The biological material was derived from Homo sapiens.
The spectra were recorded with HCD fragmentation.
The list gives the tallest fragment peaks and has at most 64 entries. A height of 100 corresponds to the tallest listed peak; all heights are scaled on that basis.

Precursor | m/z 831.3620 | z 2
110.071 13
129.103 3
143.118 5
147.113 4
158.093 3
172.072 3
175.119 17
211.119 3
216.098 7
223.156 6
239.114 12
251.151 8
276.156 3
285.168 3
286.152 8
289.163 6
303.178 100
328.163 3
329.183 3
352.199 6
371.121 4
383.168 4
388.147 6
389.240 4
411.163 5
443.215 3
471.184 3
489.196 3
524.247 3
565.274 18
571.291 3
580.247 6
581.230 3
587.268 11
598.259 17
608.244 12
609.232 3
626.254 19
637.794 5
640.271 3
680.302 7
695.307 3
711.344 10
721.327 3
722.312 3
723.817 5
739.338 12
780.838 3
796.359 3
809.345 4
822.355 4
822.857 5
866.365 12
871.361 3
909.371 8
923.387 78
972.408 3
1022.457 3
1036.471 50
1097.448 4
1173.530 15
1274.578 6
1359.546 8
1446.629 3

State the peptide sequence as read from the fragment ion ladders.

The precursor at m/z 831.3620, charge 2+, has a neutral mass of 1660.709 Da.

The y ladder begins at 19.018 (water plus a proton) and is read from the C-terminus:
y1 175.119: +156.101 = R
y2 303.178: +128.059 = Q
y4 565.274: +262.096 = tentatively D + F, or M + M, order unknown
y5 680.302: +115.028 = D
y6 809.345: +129.043 = E
y7 866.365: +57.020 = G
y8 923.387: +57.022 = G
y9 1036.471: +113.084 = L/I
y10 1173.530: +137.059 = H
y11 1274.578: +101.048 = T
y13 1446.629: +172.051 = tentatively D + G, order unknown
From: last y ion; to: whole peptide (MH+); difference: 215.09 = tentatively N + T, or Q + S, order unknown

b ladder, read from the N-terminal end, beginning with a proton (1.007):
b2 216.098: +215.091 = tentatively N + T, or Q + S, order unknown
b4 388.147: +172.049 = tentatively D + G, order unknown
b5 489.196: +101.049 = T
b6 626.254: +137.058 = H
b7 739.338: +113.084 = L/I
b8 796.359: +57.021 = G
b 1097.448: +301.089 = tentatively D + W, order unknown
b 1359.546: +262.098 = tentatively D + F, or M + M, order unknown
From the last b ion up to MH+ less water: 284.16 = tentatively Q + R, order unknown

These singly charged ions give only part of the sequence: <215.091><172.049>THLGGED<262.098>QR. Read L as L or I.

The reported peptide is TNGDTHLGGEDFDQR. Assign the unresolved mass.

TN weighs 215.091, for the gap of 215.091.
GD weighs 172.048, for the gap of 172.049.
FD weighs 262.095, for the gap of 262.098.
The whole peptide comes to 1660.708 Da, against 1660.709 measured.

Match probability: 0.99
Annotation: immonium H 110.071, y1-NH3 158.093, NG internal 172.072, y1 175.119, TH-CO internal 211.119, b2 216.098, HL-CO internal 223.156, TH internal 239.114, HL internal 251.151, y2-H2O 285.168, y2-NH3 286.152, y2 303.178, THL internal 352.199, b4-NH3 371.121, b4 388.147, GDTH internal 411.163, b5-H2O 471.184, b5 489.196, y4 565.274, y10^2+ 587.268, a6 598.259, b6-H2O 608.244, b6-NH3 609.232, b6 626.254, y11^2+ 637.794, y5 680.302, y12^2+ 695.307, a7 711.344, b7-H2O 721.327, b7-NH3 722.312, y13^2+ 723.817, b7 739.338, y14^2+ 780.838, b8 796.359, y6 809.345, precursor-H2O^2+ 822.355, precursor-NH3^2+ 822.857, y7 866.365, y8 923.387, y9 1036.471, b11 1097.448, y10 1173.530, y11 1274.578, b13 1359.546, y13 1446.629